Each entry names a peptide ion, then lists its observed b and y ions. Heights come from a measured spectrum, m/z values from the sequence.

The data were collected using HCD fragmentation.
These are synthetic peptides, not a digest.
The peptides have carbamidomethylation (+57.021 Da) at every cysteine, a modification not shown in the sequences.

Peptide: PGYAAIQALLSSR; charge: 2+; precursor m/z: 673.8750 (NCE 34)
155.081=545 b2
175.119=695 y1
262.151=38 y2
318.145=712 b3
349.183=170 y3
389.182=436 b4
460.219=550 b5
462.267=152 y4
573.303=97 b6
575.351=181 y5
646.388=414 y6
701.362=42 b7
772.399=53 b8
774.447=1000 y7
885.483=22 b9
887.531=892 y8
958.568=930 y9
1029.605=709 y10
1192.668=216 y11
1249.690=472 y12

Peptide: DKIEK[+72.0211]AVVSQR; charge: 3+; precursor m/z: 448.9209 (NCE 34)
175.119=482 y1
244.129=82 b2
245.143=24 y4 2+
303.178=73 y2
343.690=97 b5 2+
357.213=61 b3
379.208=22 b6 2+
390.210=654 y3
486.256=85 b4
489.278=1000 y4
588.346=300 y5
659.383=156 y6
686.372=179 b5
757.409=205 b6
856.477=52 b7

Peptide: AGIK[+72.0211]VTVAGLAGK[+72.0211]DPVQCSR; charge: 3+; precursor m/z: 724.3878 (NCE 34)
129.066=65 b2
175.119=489 y1
242.150=377 b3
262.151=355 y2
275.624=27 y4 2+
321.695=27 b6 2+
371.229=456 b7 2+
406.747=235 b8 2+
435.258=179 b9 2+
442.266=974 b4
541.334=555 b5
559.767=52 y9 2+
642.382=361 b6
713.401=51 b14 2+
741.451=481 b7
812.488=259 b8
869.509=1000 b9
982.593=223 b10
1053.630=103 b11
1110.652=81 b12
1118.526=505 y9
1359.669=74 y12